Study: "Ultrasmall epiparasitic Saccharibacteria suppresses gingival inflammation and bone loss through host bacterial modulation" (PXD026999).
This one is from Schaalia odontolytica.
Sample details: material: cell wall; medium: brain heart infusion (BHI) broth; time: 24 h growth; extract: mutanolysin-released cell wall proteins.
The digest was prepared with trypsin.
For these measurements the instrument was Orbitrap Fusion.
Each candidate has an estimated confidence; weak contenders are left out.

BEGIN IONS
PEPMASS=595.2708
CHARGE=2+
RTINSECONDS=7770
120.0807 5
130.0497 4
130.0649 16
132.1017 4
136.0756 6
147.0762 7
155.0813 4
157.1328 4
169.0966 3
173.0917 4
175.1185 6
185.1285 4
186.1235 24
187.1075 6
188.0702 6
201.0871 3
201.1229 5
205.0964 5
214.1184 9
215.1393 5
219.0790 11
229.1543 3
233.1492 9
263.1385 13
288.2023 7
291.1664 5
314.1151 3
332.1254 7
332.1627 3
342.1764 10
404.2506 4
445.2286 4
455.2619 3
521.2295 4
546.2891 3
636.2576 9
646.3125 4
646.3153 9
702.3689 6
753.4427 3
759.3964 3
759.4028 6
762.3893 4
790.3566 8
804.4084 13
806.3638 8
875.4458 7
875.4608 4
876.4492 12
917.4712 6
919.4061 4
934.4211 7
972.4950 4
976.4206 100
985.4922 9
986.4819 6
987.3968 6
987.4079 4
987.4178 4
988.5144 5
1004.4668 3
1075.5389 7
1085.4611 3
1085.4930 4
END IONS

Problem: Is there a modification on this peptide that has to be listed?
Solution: No, none to report.

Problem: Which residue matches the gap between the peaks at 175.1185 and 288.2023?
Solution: Measured gap 113.0838 versus residue mass 113.0841: a match to leucine or isoleucine (L/I).

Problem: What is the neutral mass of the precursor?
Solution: 1188.527 Da, found by subtracting 1.00728 from the m/z and multiplying the difference by 2.

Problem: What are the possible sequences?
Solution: NVGEEDEEIR (very high)

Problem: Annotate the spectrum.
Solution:
y8: 976.4206
a2: 186.1235
b2: 214.1184
y6: 790.3566
y2: 288.2023
y1: 175.1185
y7: 919.4061
y4: 546.2891

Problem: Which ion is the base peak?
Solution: The ion at m/z 976.4206 is y8, corresponding to the last 8 residues (GEEDEEIR), charge 1+.

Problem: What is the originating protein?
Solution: beta-galactosidase (CYJ22_09195, A0A2I1HY68), residues 412 to 421; number of other genes with the same peptide: 1.

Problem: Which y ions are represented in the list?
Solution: y1, y2, y4, y6, y7 and y8.